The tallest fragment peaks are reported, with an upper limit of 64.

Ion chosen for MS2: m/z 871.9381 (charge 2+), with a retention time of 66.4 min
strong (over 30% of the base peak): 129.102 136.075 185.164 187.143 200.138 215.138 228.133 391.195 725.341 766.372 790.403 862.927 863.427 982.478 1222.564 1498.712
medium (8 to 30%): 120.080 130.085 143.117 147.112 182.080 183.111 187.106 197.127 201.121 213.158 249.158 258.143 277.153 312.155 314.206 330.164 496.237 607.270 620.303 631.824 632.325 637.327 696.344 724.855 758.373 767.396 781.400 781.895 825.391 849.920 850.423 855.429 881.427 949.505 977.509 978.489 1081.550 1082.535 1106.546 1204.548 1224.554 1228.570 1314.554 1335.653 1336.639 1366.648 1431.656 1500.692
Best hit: TLVSNM[Oxidation]VTGVTQGYEK (secure)
Theoretical neutral mass: 1741.8557 Da | Error: +3.4 ppm | Bond coverage: 9 of 15 | Measured neutral mass: 1741.862 Da
Annotation: 129.102 = y1-H2O, 130.085 = y1-NH3, 136.075 = immonium Y, 147.112 = y1, 187.143 = a2, 197.127 = b2-H2O, 215.138 = b2, 258.143 = y2-H2O, 314.206 = b3, 496.237 = y4, 607.270 = y5-NH3, 725.341 = y6, 862.927 = prec-H2O^2, 863.427 = prec-H2O^2 13C, 881.427 = y8, 982.478 = y9, 1081.550 = y10, 1228.570 = y11

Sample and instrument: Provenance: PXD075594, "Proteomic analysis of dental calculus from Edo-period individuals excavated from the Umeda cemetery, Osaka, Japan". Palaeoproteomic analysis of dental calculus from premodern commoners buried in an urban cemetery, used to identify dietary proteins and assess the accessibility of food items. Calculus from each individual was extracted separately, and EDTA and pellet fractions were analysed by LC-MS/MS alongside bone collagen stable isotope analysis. The sample: organism: Homo sapiens; material: dental calculus (archaeological). The proteins underwent trypsin digestion. Data were collected with HCD fragmentation on Q Exactive Plus.